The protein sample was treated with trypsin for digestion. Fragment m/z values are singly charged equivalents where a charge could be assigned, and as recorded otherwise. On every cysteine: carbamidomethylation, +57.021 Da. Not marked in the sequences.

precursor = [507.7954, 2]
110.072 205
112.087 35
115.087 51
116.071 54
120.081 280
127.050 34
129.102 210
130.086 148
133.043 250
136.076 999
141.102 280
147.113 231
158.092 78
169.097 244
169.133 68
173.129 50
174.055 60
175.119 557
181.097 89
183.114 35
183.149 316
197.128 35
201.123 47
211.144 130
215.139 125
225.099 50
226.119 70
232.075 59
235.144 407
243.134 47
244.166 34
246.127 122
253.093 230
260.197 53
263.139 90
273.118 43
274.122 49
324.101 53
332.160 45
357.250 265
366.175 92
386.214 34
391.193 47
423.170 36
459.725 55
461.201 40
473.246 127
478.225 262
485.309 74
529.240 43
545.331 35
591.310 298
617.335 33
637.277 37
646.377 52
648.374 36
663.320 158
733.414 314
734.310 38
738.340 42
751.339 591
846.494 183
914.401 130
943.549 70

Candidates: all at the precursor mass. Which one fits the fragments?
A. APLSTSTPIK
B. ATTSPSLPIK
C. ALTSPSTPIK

Candidate A.

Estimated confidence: 0.99
Peak identities: {"129.102": "y1-H2O", "130.086": "y1-NH3", "141.102": "a2", "147.113": "y1", "169.097": "b2", "260.197": "y2", "357.250": "y3", "545.331": "y5", "646.377": "y6", "733.414": "y7", "846.494": "y8", "943.549": "y9"}